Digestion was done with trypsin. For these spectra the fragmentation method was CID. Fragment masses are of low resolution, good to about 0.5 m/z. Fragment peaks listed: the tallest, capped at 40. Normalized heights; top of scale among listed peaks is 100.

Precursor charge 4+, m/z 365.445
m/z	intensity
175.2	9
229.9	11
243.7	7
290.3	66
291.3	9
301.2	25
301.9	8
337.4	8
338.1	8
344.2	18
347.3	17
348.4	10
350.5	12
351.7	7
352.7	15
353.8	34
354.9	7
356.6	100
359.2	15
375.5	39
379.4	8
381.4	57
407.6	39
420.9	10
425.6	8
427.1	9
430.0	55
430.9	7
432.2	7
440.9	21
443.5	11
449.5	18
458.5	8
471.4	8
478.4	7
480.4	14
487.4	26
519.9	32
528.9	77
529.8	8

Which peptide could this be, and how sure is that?
1. IRDTDTKEPIDR (confident, 99%)

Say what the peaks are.
y1+	175.2
b4++	243.7
y2+	290.3
b5++	301.2
y6++	379.4
y7++	430.0
y11+++	449.5
b8-H2O++	471.4
y8-H2O++	478.4
b8++	480.4
y8++	487.4
b9++	528.9

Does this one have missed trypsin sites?
2, C-terminal to R2 and K7.

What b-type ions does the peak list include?
b4, b5, b8 and b9.

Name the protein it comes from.
TrmE-type G domain-containing protein (A0A8W8HMQ1), residues 98 to 109.

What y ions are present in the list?
y1, y2, y6, y7, y8 and y11.